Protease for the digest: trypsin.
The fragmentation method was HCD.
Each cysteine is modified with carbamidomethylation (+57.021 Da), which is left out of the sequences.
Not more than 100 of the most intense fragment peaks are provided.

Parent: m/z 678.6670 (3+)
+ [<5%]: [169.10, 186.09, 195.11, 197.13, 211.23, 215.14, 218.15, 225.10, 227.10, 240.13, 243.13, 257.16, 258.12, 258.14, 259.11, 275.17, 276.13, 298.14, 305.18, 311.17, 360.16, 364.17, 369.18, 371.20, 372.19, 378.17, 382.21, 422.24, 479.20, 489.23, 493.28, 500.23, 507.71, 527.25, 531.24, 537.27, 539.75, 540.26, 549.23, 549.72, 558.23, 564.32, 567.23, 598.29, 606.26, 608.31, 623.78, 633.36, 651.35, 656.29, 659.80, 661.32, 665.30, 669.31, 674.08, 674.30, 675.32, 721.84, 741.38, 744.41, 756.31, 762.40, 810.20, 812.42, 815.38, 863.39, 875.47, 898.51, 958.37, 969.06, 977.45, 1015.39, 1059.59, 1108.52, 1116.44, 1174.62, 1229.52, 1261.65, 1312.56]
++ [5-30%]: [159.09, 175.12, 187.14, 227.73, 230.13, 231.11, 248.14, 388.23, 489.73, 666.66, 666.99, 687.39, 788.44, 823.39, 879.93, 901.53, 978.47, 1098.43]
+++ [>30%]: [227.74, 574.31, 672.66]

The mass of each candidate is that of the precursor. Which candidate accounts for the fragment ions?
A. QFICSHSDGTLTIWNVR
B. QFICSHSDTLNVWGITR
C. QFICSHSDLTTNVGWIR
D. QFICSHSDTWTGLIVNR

The answer is A.

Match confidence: confident, 99%
Interpreted peaks: 159.09 is immonium W, 175.12 is y1+, 187.14 is internal TL-CO, 197.13 is internal TL-H2O, 215.14 is internal TL, 225.10 is internal SH, 248.14 is a2+, 257.16 is y2-NH3+, 258.12 is b2-H2O+, 259.11 is b2-NH3+, 276.13 is b2+, 372.19 is b3-NH3+, 378.17 is b6-H2O++, 388.23 is y3+, 479.20 is b8-H2O++, 493.28 is y8-NH3++, 507.71 is b9-H2O++, 531.24 is b4-H2O+, 558.23 is b10-H2O++, 567.23 is b10++, 574.31 is y4+, 623.78 is b11++, 665.30 is b12-H2O++, 672.66 is precursor-H2O+++, 674.30 is b12++, 687.39 is y5+, 721.84 is b13-H2O++, 756.31 is b6-NH3+, 788.44 is y6+, 815.38 is b14-NH3++, 823.39 is y14++, 879.93 is y15++, 901.53 is y7+, 958.37 is b8-NH3+, 1015.39 is b9-NH3+, 1059.59 is y9+, 1116.44 is b10-NH3+, 1174.62 is y10+, 1229.52 is b11-NH3+, 1261.65 is y11+